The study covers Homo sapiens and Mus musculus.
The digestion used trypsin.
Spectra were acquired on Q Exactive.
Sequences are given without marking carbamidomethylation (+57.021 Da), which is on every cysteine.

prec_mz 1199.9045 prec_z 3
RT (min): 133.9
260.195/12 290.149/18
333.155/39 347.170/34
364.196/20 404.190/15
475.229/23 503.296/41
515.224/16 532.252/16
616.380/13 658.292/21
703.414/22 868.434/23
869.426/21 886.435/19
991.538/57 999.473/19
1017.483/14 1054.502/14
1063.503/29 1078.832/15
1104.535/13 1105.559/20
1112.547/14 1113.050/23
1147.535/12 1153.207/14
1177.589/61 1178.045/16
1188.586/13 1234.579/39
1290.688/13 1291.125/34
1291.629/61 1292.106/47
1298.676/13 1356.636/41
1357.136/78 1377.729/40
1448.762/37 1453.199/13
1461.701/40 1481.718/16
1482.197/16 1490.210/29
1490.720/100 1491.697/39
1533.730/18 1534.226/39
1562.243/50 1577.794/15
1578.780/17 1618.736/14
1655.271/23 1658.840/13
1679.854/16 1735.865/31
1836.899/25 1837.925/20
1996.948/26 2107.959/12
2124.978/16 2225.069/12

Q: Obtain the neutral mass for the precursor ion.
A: From (m/z − 1.00728) × 3 we get 3596.692 Da.

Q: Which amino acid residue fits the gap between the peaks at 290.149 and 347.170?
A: The distance between the peaks is 57.021, which fits the residue mass of glycine (G), 57.021.

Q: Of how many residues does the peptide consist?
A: 34 amino acid residues.

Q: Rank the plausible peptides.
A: AAFGQGSGPIMLDEVQCTGTEASLADCKSLGWLK (almost certain, 99%)

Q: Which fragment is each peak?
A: y2 (260.195), b3 (290.149), internal FGQ (333.155), b4 (347.170), internal AFGQ (404.190), b5 (475.229), y4 (503.296), b6-NH3 (515.224), b6 (532.252), y5 (616.380), b8-H2O (658.292), y6 (703.414), y16++ (868.434), b10-NH3 (869.426), b10 (886.435), y8 (991.538), b11-H2O (999.473), b11 (1017.483), y19-NH3++ (1054.502), y20++ (1112.547), y20++ iso1 (1113.050), y10 (1177.589), y22++ (1234.579), y11 (1290.688), y23++ (1291.125), y23++ iso1 (1291.629), y24++ (1356.636), y24++ iso1 (1357.136), y12 (1377.729), y13 (1448.762), y26-NH3++ (1453.199), y26++ (1461.701), y27-NH3++ (1481.718), y27++ (1490.210), y27++ iso1 (1490.720), y28++ (1533.730), y28++ iso1 (1534.226), y29++ (1562.243), y14 (1577.794), y16 (1735.865), y17 (1836.899), y18 (1996.948), y19-NH3 (2107.959), y19 (2124.978)

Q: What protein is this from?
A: Galectin-3-binding protein (LGALS3BP, Q08380, Homo sapiens), residues 77 to 110.

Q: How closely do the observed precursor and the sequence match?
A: We calculate m/z 1199.9056, so the error is -0.9 ppm.